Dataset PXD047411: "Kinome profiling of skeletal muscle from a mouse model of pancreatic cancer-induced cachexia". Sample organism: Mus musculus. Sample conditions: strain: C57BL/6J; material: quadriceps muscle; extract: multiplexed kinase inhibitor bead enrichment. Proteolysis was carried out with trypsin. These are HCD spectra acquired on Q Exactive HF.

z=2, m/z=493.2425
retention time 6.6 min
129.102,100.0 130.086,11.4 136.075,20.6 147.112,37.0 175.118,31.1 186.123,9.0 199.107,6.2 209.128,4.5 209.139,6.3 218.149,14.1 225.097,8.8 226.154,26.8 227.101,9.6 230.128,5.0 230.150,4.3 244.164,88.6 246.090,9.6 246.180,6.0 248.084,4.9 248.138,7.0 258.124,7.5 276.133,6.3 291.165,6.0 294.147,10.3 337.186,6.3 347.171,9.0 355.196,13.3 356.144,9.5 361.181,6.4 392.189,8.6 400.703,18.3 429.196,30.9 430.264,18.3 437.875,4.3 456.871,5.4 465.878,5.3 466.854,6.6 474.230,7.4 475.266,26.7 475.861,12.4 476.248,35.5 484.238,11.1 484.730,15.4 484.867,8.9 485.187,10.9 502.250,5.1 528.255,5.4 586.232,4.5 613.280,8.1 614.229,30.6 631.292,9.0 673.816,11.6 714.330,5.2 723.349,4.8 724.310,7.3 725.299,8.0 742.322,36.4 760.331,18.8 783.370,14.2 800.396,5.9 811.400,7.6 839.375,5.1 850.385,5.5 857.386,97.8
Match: KPEEEEPK
Probability: 0.99
Modified residues: none | Formula: C42H68N10O17 | Precursor mass error: -6.0 ppm | Explained intensity: 61% | From protein: Titin (Ttn, A2ASS6) | Location: 12747-12754 | Species: Mus musculus | Observed mass: 984.470 Da | Residues whose order the peaks leave open: none
Peaks accounted for: 147.112 y1, 244.164 y2, 502.250 y4, 631.292 y5, 760.331 y6, 857.386 y7, 429.196 y7++, 226.154 b2, 355.196 b3, 484.238 b4, 613.280 b5, 742.322 b6, 839.375 b7, 129.102 y1-H2O, 130.086 y1-NH3, 209.128 b2-NH3, 337.186 b3-H2O, 724.310 b6-H2O, 725.299 b6-NH3, 714.330 a6, 484.730 precursor-NH3++, 199.107 internal PE-CO, 227.101 internal PE, 356.144 internal PEE, 485.187 internal PEEE, 614.229 internal PEEEE